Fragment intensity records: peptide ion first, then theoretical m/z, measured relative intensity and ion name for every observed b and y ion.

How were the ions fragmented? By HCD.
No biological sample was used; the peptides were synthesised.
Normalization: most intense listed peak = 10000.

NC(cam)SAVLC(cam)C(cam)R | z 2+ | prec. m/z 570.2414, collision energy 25
	x 175.119 rel 300 annotation y1
	x 275.081 rel 6899 annotation b2
	x 335.150 rel 700 annotation y2
	x 362.113 rel 1100 annotation b3
	x 433.150 rel 1100 annotation b4
	x 495.180 rel 3101 annotation y3
	x 513.220 rel 1400 annotation y8²⁺
	x 532.218 rel 1100 annotation b5
	x 608.264 rel 6299 annotation y4
	x 645.302 rel 300 annotation b6
	x 707.333 rel 4199 annotation y5
	x 778.370 rel 3999 annotation y6
	x 865.402 rel 10000 annotation y7

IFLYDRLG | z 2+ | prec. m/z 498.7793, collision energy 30
	x 261.160 rel 3899 annotation b2
	x 345.224 rel 900 annotation y3
	x 368.703 rel 200 annotation y6²⁺
	x 374.244 rel 300 annotation b3
	x 442.237 rel 100 annotation y7²⁺
	x 460.251 rel 1100 annotation y4
	x 623.315 rel 4800 annotation y5
	x 736.399 rel 10000 annotation y6
	x 883.467 rel 3301 annotation y7

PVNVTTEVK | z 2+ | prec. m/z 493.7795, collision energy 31
	x 147.113 rel 5098 annotation y1
	x 197.128 rel 5200 annotation b2
	x 246.181 rel 2000 annotation y2
	x 311.171 rel 2400 annotation b3
	x 375.224 rel 400 annotation y3
	x 410.240 rel 700 annotation b4
	x 476.271 rel 1000 annotation y4
	x 511.287 rel 300 annotation b5
	x 577.319 rel 2200 annotation y5
	x 676.388 rel 1200 annotation y6
	x 741.378 rel 400 annotation b7
	x 790.430 rel 10000 annotation y7
	x 889.499 rel 2700 annotation y8

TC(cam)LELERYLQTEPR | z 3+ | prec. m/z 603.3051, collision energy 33
	x 175.119 rel 300 annotation y1
	x 262.086 rel 2600 annotation b2
	x 272.172 rel 3999 annotation y2
	x 375.170 rel 300 annotation b3
	x 401.214 rel 100 annotation y3
	x 451.724 rel 100 annotation b7²⁺
	x 502.262 rel 600 annotation y4
	x 504.212 rel 100 annotation b4
	x 531.788 rel 700 annotation y8²⁺
	x 596.309 rel 900 annotation y9²⁺
	x 630.321 rel 700 annotation y5
	x 652.852 rel 2700 annotation y10²⁺
	x 717.373 rel 5400 annotation y11²⁺
	x 743.405 rel 300 annotation y6
	x 773.915 rel 10000 annotation y12²⁺
	x 853.930 rel 1300 annotation y13²⁺
	x 906.468 rel 300 annotation y7

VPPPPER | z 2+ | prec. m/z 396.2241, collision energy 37
	x 175.119 rel 3301 annotation y1
	x 197.128 rel 1100 annotation b2
	x 249.637 rel 2100 annotation y4²⁺
	x 298.164 rel 3501 annotation y5²⁺
	x 346.690 rel 700 annotation y6²⁺
	x 401.214 rel 2400 annotation y3
	x 498.267 rel 6699 annotation y4
	x 595.320 rel 10000 annotation y5
	x 692.373 rel 600 annotation y6

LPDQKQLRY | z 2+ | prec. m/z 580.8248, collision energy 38
	x 182.081 rel 4500 annotation y1
	x 211.144 rel 900 annotation b2
	x 326.171 rel 900 annotation b3
	x 338.182 rel 1899 annotation y2
	x 354.214 rel 600 annotation y5²⁺
	x 418.243 rel 1400 annotation y6²⁺
	x 451.266 rel 2900 annotation y3
	x 454.230 rel 200 annotation b4
	x 475.756 rel 1899 annotation y7²⁺
	x 490.288 rel 200 annotation b8²⁺
	x 524.283 rel 9600 annotation y8²⁺
	x 579.325 rel 7700 annotation y4
	x 707.420 rel 6099 annotation y5
	x 710.383 rel 400 annotation b6
	x 835.478 rel 7900 annotation y6
	x 950.505 rel 10000 annotation y7
	x 1047.558 rel 3899 annotation y8

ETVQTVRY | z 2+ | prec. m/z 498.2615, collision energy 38
	x 182.081 rel 600 annotation y1
	x 231.098 rel 1200 annotation b2
	x 338.182 rel 2600 annotation y2
	x 437.251 rel 2200 annotation y3
	x 538.298 rel 8198 annotation y4
	x 666.357 rel 10000 annotation y5
	x 765.425 rel 3899 annotation y6
	x 866.473 rel 1200 annotation y7

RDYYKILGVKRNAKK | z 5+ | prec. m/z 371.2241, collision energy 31
	x 147.113 rel 3701 annotation y1
	x 248.833 rel 200 annotation y6³⁺
	x 272.135 rel 10000 annotation b2
	x 275.208 rel 500 annotation y2
	x 281.856 rel 300 annotation y7³⁺
	x 308.698 rel 500 annotation y5²⁺
	x 338.557 rel 400 annotation y9³⁺
	x 363.682 rel 300 annotation b5²⁺
	x 372.746 rel 1801 annotation y6²⁺
	x 376.252 rel 300 annotation y10³⁺
	x 418.950 rel 500 annotation y11³⁺
	x 420.224 rel 2000 annotation b6²⁺
	x 422.280 rel 300 annotation y7²⁺
	x 435.199 rel 5000 annotation b3
	x 450.791 rel 4099 annotation y8²⁺
	x 473.305 rel 700 annotation y12³⁺
	x 507.333 rel 3701 annotation y9²⁺
	x 563.875 rel 2800 annotation y10²⁺
	x 598.262 rel 3401 annotation b4
	x 616.389 rel 600 annotation y5
	x 726.357 rel 2400 annotation b5
	x 744.484 rel 200 annotation y6
	x 900.574 rel 400 annotation y8

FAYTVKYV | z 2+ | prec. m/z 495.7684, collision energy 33
	x 118.086 rel 1400 annotation y1
	x 219.113 rel 9199 annotation b2
	x 281.150 rel 3101 annotation y2
	x 382.176 rel 700 annotation b3
	x 386.716 rel 300 annotation y6²⁺
	x 409.245 rel 10000 annotation y3
	x 483.224 rel 600 annotation b4
	x 508.313 rel 2700 annotation y4
	x 582.292 rel 200 annotation b5
	x 609.361 rel 2600 annotation y5
	x 772.424 rel 2200 annotation y6
	x 843.461 rel 1100 annotation y7
	x 873.451 rel 300 annotation b7

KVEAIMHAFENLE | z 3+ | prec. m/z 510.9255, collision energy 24
	x 148.060 rel 5200 annotation y1
	x 261.145 rel 800 annotation y2
	x 405.221 rel 100 annotation b7²⁺
	x 428.250 rel 200 annotation b4
	x 440.739 rel 300 annotation b8²⁺
	x 514.273 rel 1100 annotation b9²⁺
	x 541.334 rel 200 annotation b5
	x 578.795 rel 2000 annotation b10²⁺
	x 635.816 rel 10000 annotation b11²⁺
	x 692.358 rel 3999 annotation b12²⁺

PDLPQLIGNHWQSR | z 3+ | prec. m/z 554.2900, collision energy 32
	x 175.119 rel 500 annotation y1
	x 213.087 rel 10000 annotation b2
	x 262.151 rel 600 annotation y2
	x 326.171 rel 2000 annotation b3
	x 357.178 rel 500 annotation y5²⁺
	x 390.210 rel 1000 annotation y3
	x 414.199 rel 100 annotation y6²⁺
	x 423.224 rel 100 annotation b4
	x 442.710 rel 500 annotation y7²⁺
	x 499.252 rel 1000 annotation y8²⁺
	x 551.282 rel 600 annotation b5
	x 555.794 rel 1000 annotation y9²⁺
	x 576.289 rel 2100 annotation y4
	x 619.823 rel 800 annotation y10²⁺
	x 664.366 rel 500 annotation b6
	x 668.349 rel 7700 annotation y11²⁺
	x 713.348 rel 1100 annotation y5
	x 724.891 rel 900 annotation y12²⁺
	x 777.451 rel 100 annotation b7
	x 782.405 rel 700 annotation y13²⁺
	x 827.391 rel 700 annotation y6
	x 884.412 rel 5098 annotation y7
	x 997.496 rel 2700 annotation y8
	x 1110.580 rel 2200 annotation y9
	x 1238.639 rel 400 annotation y10
	x 1335.692 rel 100 annotation y11

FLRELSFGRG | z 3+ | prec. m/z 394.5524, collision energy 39
	x 232.140 rel 1200 annotation y2
	x 261.160 rel 600 annotation b2
	x 289.162 rel 10000 annotation y3
	x 417.261 rel 5098 annotation b3
	x 436.230 rel 9302 annotation y4
	x 461.249 rel 3301 annotation y8²⁺
	x 517.791 rel 4500 annotation y9²⁺
	x 523.262 rel 8701 annotation y5
	x 546.303 rel 3401 annotation b4
	x 636.346 rel 1500 annotation y6
	x 746.420 rel 1000 annotation b6
	x 765.389 rel 1899 annotation y7

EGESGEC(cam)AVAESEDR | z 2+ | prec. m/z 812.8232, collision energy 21
	x 175.119 rel 400 annotation y1
	x 187.071 rel 300 annotation b2
	x 290.146 rel 600 annotation y2
	x 316.114 rel 700 annotation b3
	x 403.146 rel 500 annotation b4
	x 419.188 rel 600 annotation y3
	x 460.167 rel 300 annotation b5
	x 506.221 rel 4099 annotation y4
	x 518.722 rel 100 annotation y9²⁺
	x 583.243 rel 100 annotation y10²⁺
	x 589.210 rel 1000 annotation b6
	x 611.754 rel 200 annotation y11²⁺
	x 635.263 rel 2900 annotation y5
	x 655.270 rel 1200 annotation y12²⁺
	x 706.300 rel 10000 annotation y6
	x 719.791 rel 700 annotation y13²⁺
	x 748.302 rel 500 annotation y14²⁺
	x 749.241 rel 500 annotation b7
	x 805.369 rel 3501 annotation y7
	x 820.278 rel 900 annotation b8
	x 876.406 rel 2000 annotation y8
	x 919.346 rel 2800 annotation b9
	x 990.383 rel 900 annotation b10
	x 1036.436 rel 3799 annotation y9
	x 1119.426 rel 1300 annotation b11
	x 1165.479 rel 600 annotation y10
	x 1206.458 rel 100 annotation b12
	x 1222.500 rel 1500 annotation y11
	x 1309.532 rel 1100 annotation y12
	x 1335.500 rel 200 annotation b13
	x 1450.527 rel 200 annotation b14

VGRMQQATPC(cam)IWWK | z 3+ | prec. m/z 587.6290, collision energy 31
	x 147.113 rel 1200 annotation y1
	x 286.652 rel 600 annotation b5²⁺
	x 313.198 rel 400 annotation b3
	x 333.192 rel 1500 annotation y2
	x 350.682 rel 1600 annotation b6²⁺
	x 386.200 rel 1400 annotation b7²⁺
	x 396.697 rel 200 annotation y5²⁺
	x 436.724 rel 1300 annotation b8²⁺
	x 444.239 rel 300 annotation b4
	x 445.223 rel 5098 annotation y6²⁺
	x 495.747 rel 500 annotation y7²⁺
	x 519.271 rel 2300 annotation y3
	x 531.266 rel 100 annotation y8²⁺
	x 572.297 rel 2000 annotation b5
	x 632.355 rel 1100 annotation y4
	x 700.356 rel 1801 annotation b6
	x 771.393 rel 2300 annotation b7
	x 792.386 rel 1400 annotation y5
	x 831.406 rel 400 annotation y13²⁺
	x 872.441 rel 1700 annotation b8
	x 889.439 rel 10000 annotation y6
	x 990.487 rel 1300 annotation y7
	x 1061.524 rel 600 annotation y8